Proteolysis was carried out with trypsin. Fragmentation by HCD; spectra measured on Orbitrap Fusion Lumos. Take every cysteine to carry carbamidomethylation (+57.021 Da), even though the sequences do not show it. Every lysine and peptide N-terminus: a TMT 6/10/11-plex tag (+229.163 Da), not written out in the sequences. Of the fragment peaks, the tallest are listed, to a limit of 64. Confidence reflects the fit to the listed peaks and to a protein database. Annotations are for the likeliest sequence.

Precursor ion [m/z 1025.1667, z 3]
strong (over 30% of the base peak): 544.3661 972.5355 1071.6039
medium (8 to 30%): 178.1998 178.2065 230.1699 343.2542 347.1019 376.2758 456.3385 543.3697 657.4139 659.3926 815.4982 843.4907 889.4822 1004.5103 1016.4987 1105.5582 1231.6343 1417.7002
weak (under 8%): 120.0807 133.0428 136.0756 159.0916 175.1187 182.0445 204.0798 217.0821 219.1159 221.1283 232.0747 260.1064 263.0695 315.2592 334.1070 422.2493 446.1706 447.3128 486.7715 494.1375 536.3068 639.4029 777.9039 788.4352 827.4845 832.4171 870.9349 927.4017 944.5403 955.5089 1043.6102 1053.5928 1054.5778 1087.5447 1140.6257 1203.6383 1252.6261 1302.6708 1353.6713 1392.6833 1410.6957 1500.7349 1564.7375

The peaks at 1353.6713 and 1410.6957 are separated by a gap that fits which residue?
With a residue mass of 57.0215, glycine (G) matches the gap of 57.0244.

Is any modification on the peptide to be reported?
Yes, this peptide has oxidation on M11.

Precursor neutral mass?
Computed: 3072.478 Da. Method: (m/z − 1.00728) × 3.

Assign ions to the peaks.
376.28 y1 +K; 447.31 y2 +A; 544.37 y3 +P; 659.39 y4 +D; 788.44 y5 +E; 889.48 y6 +T; 1004.51 y7 +D; 1105.56 y8 +T; 1252.63 y9 +F; 1353.67 y10 +T; 1410.70 y11 +G; 343.25 b1 +L; 456.34 b2 +L; 543.37 b3 +S; 657.41 b4 +N; 843.49 b5 +W; 972.54 b6 +E; 1071.60 b7 +V; 1231.63 b8 +C; 1302.67 b9 +A; 1417.70 b10 +D; 1564.74 b11 +M(ox); 1087.54 y8-H2O; 1392.68 y11-H2O; 639.40 b4-H2O; 955.51 b6-NH3; 1053.59 b7-H2O; 1054.58 b7-NH3; 1500.73 b11-CH4SO; 315.26 a1; 815.50 a5; 944.54 a6; 1043.61 a7; 1203.64 a8; 204.08 int CA-CO; 217.08 int TD; 232.07 int CA; 260.11 int VC; 263.07 int DM(ox); 334.11 int ADM(ox); 347.10 int CAD; 446.17 int VCAD; 494.14 int CADM(ox); 120.08 immonium F; 133.04 immonium C(cam); 159.09 immonium W; 230.17 tag ion

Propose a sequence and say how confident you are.
LLSNWEVCADM(ox)VGTFTDTEDPAK, very strong

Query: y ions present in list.
y1, y2, y3, y4, y5, y6, y7, y8, y9, y10 and y11.

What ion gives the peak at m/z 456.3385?
m/z 456.3385 = b2; the first 2 residues (LL), charge 1+.

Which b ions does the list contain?
b1, b2, b3, b4, b5, b6, b7, b8, b9, b10 and b11.